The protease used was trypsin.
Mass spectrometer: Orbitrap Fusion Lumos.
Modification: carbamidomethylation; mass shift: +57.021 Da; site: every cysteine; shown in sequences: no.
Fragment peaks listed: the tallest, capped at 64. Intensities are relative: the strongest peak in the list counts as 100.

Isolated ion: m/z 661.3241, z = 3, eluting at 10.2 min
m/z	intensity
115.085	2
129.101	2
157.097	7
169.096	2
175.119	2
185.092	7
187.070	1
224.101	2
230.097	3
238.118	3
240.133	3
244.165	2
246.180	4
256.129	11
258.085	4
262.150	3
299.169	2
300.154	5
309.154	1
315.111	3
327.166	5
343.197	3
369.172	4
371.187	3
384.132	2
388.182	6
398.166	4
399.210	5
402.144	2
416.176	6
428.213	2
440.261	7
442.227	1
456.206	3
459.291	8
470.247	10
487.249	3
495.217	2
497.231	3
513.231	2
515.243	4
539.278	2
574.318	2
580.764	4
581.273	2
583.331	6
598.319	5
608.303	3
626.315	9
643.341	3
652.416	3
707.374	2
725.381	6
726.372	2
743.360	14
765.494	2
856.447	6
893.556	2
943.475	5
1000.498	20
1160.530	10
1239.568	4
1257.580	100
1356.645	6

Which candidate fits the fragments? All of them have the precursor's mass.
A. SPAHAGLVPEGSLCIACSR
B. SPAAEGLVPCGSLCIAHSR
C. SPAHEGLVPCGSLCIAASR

Answer: B
Matches among the b and y ions: 4 for A, 20 for B and 4 for C.

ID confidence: confident, 99%
Marked peaks:
a2: 157.097
int. PA: 169.096
y1: 175.119
b2: 185.092
int. EG: 187.070
b3-18: 238.118
int. PAA: 240.133
b3: 256.129
y2: 262.150
a4: 299.169
int. EGL: 300.154
b4-18: 309.154
int. PCG: 315.111
b4: 327.166
y3: 399.210
int. PCGS: 402.144
a5: 428.213
b5: 456.206
y4: 470.247
b6-18: 495.217
b6: 513.231
int. PAAEGL: 539.278
y10^2: 580.764
y5: 583.331
a7: 598.319
b7-18: 608.303
b7: 626.315
b8-18: 707.374
b8: 725.381
y13-18^2: 726.372
y6: 743.360
y7: 856.447
y8: 943.475
y9: 1000.498
y10: 1160.530
y11-18: 1239.568
y11: 1257.580
y12: 1356.645